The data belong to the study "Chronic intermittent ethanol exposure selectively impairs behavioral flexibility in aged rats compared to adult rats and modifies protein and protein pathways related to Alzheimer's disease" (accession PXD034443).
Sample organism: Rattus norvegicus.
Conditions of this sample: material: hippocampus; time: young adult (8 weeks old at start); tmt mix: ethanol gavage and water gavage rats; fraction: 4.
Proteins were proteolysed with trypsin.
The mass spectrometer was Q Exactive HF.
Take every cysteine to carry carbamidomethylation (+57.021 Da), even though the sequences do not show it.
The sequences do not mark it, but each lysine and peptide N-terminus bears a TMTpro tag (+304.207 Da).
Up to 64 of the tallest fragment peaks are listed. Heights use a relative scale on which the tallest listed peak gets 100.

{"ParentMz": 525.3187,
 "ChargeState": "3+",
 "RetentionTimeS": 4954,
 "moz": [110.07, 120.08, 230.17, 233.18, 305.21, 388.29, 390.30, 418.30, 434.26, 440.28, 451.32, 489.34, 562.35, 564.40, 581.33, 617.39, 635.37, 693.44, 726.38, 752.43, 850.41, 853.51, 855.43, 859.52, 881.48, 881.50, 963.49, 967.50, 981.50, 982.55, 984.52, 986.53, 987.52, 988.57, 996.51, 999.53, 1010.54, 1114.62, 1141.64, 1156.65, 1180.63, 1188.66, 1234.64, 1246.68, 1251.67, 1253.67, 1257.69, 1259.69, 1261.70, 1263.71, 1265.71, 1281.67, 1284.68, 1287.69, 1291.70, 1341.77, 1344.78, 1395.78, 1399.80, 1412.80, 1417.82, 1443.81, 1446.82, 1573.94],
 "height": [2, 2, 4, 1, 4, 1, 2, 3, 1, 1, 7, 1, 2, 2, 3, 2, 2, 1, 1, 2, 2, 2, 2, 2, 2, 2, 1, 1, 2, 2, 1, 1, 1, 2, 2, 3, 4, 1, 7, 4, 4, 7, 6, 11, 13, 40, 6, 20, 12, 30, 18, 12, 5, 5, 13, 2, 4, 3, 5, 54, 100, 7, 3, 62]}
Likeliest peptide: IAQLEEIK, carrying a sodium ion in place of a proton (+21.982 Da) at an undetermined site
Assignment confidence: about even
Observed mass: 1572.934 Da
Ions assigned: {"305.21": "intact tag", "390.30": "a(1)", "418.30": "b(1)", "451.32": "y(1)", "489.34": "b(2)", "564.40": "y(2)", "617.39": "b(3)", "859.52": "b(5)", "982.55": "a(6)", "1010.54": "b(6)", "1156.65": "y(7)", "1573.94": "precursor"}